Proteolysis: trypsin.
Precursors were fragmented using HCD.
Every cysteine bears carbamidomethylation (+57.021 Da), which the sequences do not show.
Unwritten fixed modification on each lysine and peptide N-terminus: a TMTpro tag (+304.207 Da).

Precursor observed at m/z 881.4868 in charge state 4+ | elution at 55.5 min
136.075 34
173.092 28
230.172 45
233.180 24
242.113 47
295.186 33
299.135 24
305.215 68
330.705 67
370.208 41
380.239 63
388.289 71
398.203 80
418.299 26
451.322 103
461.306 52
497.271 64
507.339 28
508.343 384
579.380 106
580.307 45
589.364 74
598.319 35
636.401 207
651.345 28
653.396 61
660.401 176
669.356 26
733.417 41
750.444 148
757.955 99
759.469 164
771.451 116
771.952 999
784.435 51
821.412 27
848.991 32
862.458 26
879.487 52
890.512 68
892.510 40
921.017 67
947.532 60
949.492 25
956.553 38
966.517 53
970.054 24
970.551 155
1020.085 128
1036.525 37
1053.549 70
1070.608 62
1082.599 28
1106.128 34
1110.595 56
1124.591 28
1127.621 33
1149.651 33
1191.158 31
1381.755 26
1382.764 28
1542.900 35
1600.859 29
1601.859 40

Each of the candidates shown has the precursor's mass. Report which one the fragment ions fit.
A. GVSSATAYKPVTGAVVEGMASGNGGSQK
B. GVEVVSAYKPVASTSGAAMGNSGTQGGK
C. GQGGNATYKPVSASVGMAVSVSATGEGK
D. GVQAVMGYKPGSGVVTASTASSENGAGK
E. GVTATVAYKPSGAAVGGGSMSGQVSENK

Answer: D
Matched b and y fragment ions: 3 for A, 4 for B, 3 for C, 26 for D and 4 for E.

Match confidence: 0.99
Fragment matches:
136.08 → immonium Y
173.09 → TA internal
242.11 → PGS internal
299.14 → PGSG internal
305.22 → tag ion
398.20 → PGSGV internal
451.32 → y1
461.31 → b2
497.27 → PGSGVV internal
508.34 → y2
579.38 → y3
589.36 → b3
636.40 → y4
653.40 → GYK internal
660.40 → b4
733.42 → y5-NH3
750.44 → y5
759.47 → b5
771.95 → b9^2
784.44 → MGYK internal
848.99 → b11^2
862.46 → y6-NH3
879.49 → y6
890.51 → b6
892.51 → b12^2
921.02 → b13^2
947.53 → b7
949.49 → y7-NH3
966.52 → y7
970.55 → b14^2
1020.09 → b15^2
1036.53 → y8-NH3
1053.55 → y8
1070.61 → b16^2
1082.60 → a8
1106.13 → b17^2
1110.60 → b8
1124.59 → y9
1149.65 → b18^2
1191.16 → b19-H2O^2
1542.90 → b9